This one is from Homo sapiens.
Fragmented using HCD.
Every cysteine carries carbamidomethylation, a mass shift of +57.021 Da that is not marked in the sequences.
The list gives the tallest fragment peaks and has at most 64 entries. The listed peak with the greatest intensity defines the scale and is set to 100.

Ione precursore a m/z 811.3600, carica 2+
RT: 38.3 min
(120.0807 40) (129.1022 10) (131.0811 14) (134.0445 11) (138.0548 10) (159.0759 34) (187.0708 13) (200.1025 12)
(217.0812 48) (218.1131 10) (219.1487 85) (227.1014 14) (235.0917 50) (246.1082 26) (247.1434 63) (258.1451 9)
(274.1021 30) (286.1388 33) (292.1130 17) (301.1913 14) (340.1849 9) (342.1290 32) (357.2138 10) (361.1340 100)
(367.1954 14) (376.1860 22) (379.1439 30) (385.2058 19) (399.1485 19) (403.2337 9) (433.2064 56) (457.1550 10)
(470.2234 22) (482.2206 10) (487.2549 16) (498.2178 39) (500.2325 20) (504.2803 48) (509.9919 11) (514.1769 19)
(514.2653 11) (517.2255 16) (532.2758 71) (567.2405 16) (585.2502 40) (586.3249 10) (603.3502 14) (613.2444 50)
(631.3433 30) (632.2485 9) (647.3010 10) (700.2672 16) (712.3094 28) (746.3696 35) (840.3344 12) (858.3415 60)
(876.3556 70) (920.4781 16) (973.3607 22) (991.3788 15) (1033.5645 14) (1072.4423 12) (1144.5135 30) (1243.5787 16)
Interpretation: FVEGVVDPEDGVSGTD [99%]
Elemental formula: C69H104N16O29 | Precursor mass error: -6.2 ppm | Explained intensity: 76% | Bonds covered: 11 of 15 | Protein match: Neuroligin-3 (NLGN3, Q9NZ94) | Residues whose order the peaks leave open: F1-V2, P8-G11
Assignments: 120.0807 immonium F, 131.0811 internal GT-28, 134.0445 y1, 159.0759 internal GT, 187.0708 internal EG, 217.0812 y2-18, 219.1487 a2, 227.1014 internal PE, 235.0917 y2, 246.1082 internal SGT, 247.1434 b2, 274.1021 y3-18, 286.1388 internal VEG, 292.1130 y3, 342.1290 internal DPE, 361.1340 y4-18, 376.1860 b3, 379.1439 y4, 385.2058 internal VEGV, 399.1485 internal PEDG, 433.2064 b4, 457.1550 internal DPED, 498.2178 internal PEDGV, 504.2803 a5, 514.2653 b5-18, 517.2255 y6-18, 532.2758 b5, 585.2502 internal PEDGVS, 603.3502 a6, 631.3433 b6, 632.2485 y7-18, 746.3696 b7, 858.3415 y9-18, 876.3556 y9, 991.3788 y10, 1072.4423 y11-18, 1144.5135 b11, 1243.5787 b12